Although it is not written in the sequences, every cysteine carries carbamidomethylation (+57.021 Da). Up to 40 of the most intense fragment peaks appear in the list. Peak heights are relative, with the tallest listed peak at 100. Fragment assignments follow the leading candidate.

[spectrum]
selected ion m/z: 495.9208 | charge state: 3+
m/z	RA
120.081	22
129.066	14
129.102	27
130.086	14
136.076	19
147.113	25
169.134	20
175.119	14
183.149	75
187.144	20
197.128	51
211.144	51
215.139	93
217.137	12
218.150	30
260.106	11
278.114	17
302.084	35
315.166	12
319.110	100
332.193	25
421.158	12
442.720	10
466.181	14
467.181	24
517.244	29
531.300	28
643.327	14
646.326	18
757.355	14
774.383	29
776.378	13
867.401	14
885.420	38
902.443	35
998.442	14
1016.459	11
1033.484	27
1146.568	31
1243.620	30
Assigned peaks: y1-H2O (129.102) | y1-NH3 (130.086) | y1 (147.113) | a2 (215.139) | y7-H2O^2+ (442.720) | y8^2+ (517.244) | y4 (531.300) | y5 (646.326) | y6-NH3 (757.355) | y6 (774.383) | y7-NH3 (885.420) | y7 (902.443) | y8-NH3 (1016.459) | y8 (1033.484) | y9 (1146.568) | y10 (1243.620)
Proposed peptide: ELPLMQQDNNRK
Certainty: high, 99%
Modified residues: none
Formula: C61H104N20O21S
Calculated monoisotopic mass: 1484.7406 Da
Precursor mass error: +0.0 ppm
Matched intensity: 42%
Bonds covered: 8 of 11
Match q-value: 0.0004
Source protein: Guanine nucleotide exchange factor MSS4 homolog (LOC118277506, A0A2H1W6I8)
Organism: Spodoptera frugiperda
Precursor neutral mass: 1484.741 Da
Order not fixed by the main ion series: E1-L2, N9-R11

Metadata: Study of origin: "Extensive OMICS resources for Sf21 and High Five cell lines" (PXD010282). The study covers Spodoptera frugiperda and Trichoplusia ni. Sample details: strain: Sf21; material: cells; extract: tryptic peptides, high pH reversed-phase prefractionated; method: MaxQuant Andromeda peak list, HCD FTMS. enzyme=trypsin. Fragment m/z values are singly charged equivalents where a charge could be assigned, and as recorded otherwise.